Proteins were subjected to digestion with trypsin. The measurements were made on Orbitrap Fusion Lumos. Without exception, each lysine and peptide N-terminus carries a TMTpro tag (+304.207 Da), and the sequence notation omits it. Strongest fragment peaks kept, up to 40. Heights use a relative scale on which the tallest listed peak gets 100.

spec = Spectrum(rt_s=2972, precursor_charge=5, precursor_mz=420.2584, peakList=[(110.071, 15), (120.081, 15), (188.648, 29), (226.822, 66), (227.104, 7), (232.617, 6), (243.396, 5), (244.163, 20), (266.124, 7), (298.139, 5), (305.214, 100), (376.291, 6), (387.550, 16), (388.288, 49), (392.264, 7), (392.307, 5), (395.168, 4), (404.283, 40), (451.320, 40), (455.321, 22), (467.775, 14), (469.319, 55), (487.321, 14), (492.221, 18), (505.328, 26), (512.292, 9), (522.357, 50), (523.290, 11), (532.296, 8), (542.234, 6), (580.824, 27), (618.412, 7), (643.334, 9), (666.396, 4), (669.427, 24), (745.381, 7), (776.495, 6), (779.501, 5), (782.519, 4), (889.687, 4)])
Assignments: 451.320 is y1 +K | 522.357 is y2 +A | 669.427 is y3 +F | 467.775 is y6(2+) +AGH | 532.296 is y7(2+) +E | 580.824 is y8(2+) +P | 387.550 is y8(3+) | 404.283 is b1 +V | 505.328 is b2 +T | 469.319 is b3(2+) +K | 523.290 is y7-H2O(2+) | 487.321 is b2-H2O | 376.291 is a1 | 227.104 is PE internal | 266.124 is AGH internal | 298.139 is PEA internal | 395.168 is EAGH internal | 492.221 is PEAGH internal | 110.071 is immonium H | 120.081 is immonium F | 305.214 is whole tag
Candidate sequences: {"VTKPEAGHFAK": "secure"}
Modifications: only the fixed ones
Formula: C78[13C]21H160N18[15N]6O24
Precursor error: -0.4 ppm
Bonds covered: 8 of 10
Observed mass: 2096.256 Da